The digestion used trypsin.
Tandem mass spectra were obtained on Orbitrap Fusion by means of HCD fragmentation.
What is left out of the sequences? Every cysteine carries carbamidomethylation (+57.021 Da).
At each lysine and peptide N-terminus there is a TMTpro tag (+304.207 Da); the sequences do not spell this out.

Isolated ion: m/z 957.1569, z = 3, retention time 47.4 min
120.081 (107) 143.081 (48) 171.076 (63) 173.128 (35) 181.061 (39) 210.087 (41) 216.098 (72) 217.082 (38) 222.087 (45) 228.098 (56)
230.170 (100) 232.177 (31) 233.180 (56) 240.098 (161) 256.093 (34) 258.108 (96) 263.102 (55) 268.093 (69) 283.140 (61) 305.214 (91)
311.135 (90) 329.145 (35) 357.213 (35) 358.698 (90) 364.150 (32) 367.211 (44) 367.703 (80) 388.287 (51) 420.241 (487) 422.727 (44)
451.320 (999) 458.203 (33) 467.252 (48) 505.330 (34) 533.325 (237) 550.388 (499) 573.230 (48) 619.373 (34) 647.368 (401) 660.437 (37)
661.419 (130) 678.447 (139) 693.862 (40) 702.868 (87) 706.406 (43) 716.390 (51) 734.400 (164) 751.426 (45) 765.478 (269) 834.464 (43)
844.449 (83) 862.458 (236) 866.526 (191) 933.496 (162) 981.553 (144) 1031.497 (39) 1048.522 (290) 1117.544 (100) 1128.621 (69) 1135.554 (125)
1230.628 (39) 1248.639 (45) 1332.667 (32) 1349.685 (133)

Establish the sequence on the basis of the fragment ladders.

The precursor at m/z 957.1569, charge 3+, has a neutral mass of 2868.449 Da.

Reading from the C-terminal end, the y series starts at water plus a proton (19.018):
y1 451.320: +432.302 = K(+304.21)
y2 550.388: +99.068 = V
y3 678.447: +128.059 = Q
y4 765.478: +87.031 = S
y5 866.526: +101.048 = T
y6 981.553: +115.027 = D
y7 1128.621: +147.068 = F
How far from the last y ion to MH+? 1740.84 = an unassigned stretch

b ions, from the N-terminus, starting at a proton (1.007):
b1 420.241: +419.234 = D with the terminal +304.21
b2 533.325: +113.084 = L/I
b3 647.368: +114.043 = N
b4 734.400: +87.032 = S
b5 862.458: +128.058 = Q
b6 933.496: +71.038 = A
b7 1048.522: +115.026 = D
b8 1135.554: +87.032 = S
b9 1248.639: +113.085 = L/I

Across the two ladders, b 1248.639 to the complement of y 1128.621: 493.20 = an unassigned stretch

These singly charged ions give only part of the sequence: DLNSQADSL[493.20]FDTSQVK. L stands for leucine or isoleucine, which have the same mass.

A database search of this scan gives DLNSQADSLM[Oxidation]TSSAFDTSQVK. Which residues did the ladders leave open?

The gap of 493.20 is M[Oxidation]TSSA, calculated 493.184.
Whole peptide: calculated 2868.431 Da, measured 2868.449.

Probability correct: 90%
Ions assigned:
  120.081 immonium F
  216.098 internal SQ
  217.082 internal DT
  263.102 internal FD
  305.214 intact tag
  364.150 internal FDT
  420.241 b1
  451.320 y1
  505.330 a2
  533.325 b2
  550.388 y2
  619.373 a3
  647.368 b3
  660.437 y3-H2O
  661.419 y3-NH3
  678.447 y3
  706.406 a4
  716.390 b4-H2O
  734.400 b4
  765.478 y4
  834.464 a5
  844.449 b5-H2O
  862.458 b5
  866.526 y5
  933.496 b6
  981.553 y6
  1031.497 b7-NH3
  1048.522 b7
  1117.544 b8-H2O
  1128.621 y7
  1135.554 b8
  1230.628 b9-H2O
  1248.639 b9